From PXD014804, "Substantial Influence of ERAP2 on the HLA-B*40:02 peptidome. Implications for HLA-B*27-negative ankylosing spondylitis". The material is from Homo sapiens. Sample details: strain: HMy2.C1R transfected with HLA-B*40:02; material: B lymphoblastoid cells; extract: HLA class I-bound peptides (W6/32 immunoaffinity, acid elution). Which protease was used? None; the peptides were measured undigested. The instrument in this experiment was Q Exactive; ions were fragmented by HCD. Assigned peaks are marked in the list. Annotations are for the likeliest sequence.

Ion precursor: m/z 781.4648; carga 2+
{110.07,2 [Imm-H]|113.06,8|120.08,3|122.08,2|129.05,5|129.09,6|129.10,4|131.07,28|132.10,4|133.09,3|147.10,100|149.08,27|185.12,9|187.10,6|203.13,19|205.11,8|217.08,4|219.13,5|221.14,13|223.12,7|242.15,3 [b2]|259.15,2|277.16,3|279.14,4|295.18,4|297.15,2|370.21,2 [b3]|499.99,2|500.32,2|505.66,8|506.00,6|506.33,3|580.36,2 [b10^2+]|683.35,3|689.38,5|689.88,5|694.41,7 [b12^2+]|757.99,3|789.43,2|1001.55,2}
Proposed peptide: LQQLKALLNHLDVG
Reliability: 0.85
Calculated mass: 1560.8988 Da; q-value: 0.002; Protein's organism: Homo sapiens; Observed mass: 1560.915 Da; Order not shown by the fragments: L1-Q2, L4-H10, L11-D12, V13-G14